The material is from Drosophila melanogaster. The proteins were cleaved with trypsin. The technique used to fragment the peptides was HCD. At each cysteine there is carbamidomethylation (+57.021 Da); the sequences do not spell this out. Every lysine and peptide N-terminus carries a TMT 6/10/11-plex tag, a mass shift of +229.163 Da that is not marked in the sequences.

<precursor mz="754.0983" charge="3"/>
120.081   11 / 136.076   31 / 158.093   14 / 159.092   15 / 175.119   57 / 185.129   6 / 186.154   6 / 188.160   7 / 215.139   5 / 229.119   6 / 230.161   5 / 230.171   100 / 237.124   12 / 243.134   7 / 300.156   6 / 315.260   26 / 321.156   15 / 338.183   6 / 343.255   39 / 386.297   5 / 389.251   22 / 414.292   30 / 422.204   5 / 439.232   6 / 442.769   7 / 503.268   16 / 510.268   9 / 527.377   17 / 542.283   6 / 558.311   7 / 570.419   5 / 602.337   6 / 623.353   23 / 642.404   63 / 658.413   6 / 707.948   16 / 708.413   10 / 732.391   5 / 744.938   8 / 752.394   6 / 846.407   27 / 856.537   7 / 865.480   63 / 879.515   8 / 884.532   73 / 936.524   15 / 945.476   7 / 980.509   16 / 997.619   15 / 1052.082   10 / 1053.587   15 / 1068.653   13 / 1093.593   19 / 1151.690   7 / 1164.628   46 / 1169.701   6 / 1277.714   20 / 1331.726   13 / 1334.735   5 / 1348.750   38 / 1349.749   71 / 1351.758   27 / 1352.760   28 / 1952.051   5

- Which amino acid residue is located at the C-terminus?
  R, that is, arginine.

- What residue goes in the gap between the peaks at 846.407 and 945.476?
  Delta = 99.069; match: valine (V) (residue mass 99.068).

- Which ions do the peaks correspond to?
  y1 = 175.119; y3 = 389.251; y6 = 732.391; y9(2+) = 658.413; y10(2+) = 707.948; y13(2+) = 879.515; b3 = 503.268; b4 = 602.337; b6 = 846.407; b7 = 945.476; b9(2+) = 708.413; b13(2+) = 936.524; y1-NH3 = 158.093; cleaved tag = 230.171

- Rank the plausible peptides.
  SADVEDVIKIVEDLTR
Confidence: 99%